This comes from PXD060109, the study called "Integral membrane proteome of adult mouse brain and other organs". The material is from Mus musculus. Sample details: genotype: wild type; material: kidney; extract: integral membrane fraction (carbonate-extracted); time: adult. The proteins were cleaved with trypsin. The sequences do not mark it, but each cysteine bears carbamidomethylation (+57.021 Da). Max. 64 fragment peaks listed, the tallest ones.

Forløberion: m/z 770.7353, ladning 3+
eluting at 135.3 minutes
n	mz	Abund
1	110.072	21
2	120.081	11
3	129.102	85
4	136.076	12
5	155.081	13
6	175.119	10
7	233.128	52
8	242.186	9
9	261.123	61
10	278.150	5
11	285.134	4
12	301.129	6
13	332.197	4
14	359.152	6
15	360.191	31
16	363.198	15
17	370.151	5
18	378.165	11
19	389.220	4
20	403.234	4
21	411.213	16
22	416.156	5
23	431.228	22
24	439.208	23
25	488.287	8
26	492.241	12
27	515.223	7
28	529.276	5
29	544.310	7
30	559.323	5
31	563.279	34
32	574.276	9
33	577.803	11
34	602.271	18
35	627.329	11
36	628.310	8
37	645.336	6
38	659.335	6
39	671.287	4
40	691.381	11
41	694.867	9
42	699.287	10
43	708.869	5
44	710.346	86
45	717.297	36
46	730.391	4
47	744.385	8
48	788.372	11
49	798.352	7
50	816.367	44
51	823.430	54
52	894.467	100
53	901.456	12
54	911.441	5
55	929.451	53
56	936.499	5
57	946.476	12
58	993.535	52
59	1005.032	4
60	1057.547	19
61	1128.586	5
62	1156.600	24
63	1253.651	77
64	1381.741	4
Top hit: PGFHYDVLKPYVAIFAESTR
Confidence: secure
Mods: none; Molecular formula: C110H160N26O29; Calculated mass: 2309.1845 Da; Precursor mass error: -0.2 ppm; Explained intensity: 88%; Bonds covered: 17 of 19; From protein: Cytochrome P450 4B1 (Cyp4b1, Q64462); Residues: 143-162; Measured neutral mass: 2309.184 Da; Specificity: one end was not made by the enzyme; Order not shown by the fragments: P1-G2, S18-T19
Marked peaks: 110.072: immonium H, 120.081: immonium F, 136.076: immonium Y, 155.081: b2, 175.119: y1, 233.128: int(PY-CO), 242.186: int(LK), 261.123: int(PY), 285.134: int(FH), 301.129: int(HY), 332.197: int(AIF), 359.152: b6++, 360.191: int(PYV), 363.198: y3, 378.165: int(YDV), 389.220: int(KPY), 403.234: int(AIFA), 411.213: a4, 416.156: int(HYD), 431.228: int(PYVA), 439.208: b4, 488.287: int(KPYV), 492.241: y4, 515.223: int(HYDV), 529.276: b9++, 544.310: int(PYVAI), 563.279: y5, 574.276: a5, 577.803: b10++, 602.271: b5, 627.329: y11++, 659.335: b11++, 691.381: y12++, 699.287: b6-H2O, 708.869: b12++, 710.346: y6, 717.297: b6, 744.385: b13++, 788.372: a7, 798.352: b7-H2O, 816.367: b7, 823.430: y7, 894.467: y8, 901.456: a8, 911.441: b8-H2O, 929.451: b8, 936.499: y16++, 993.535: y9, 1005.032: y17++, 1057.547: b9, 1156.600: y10, 1253.651: y11, 1381.741: y12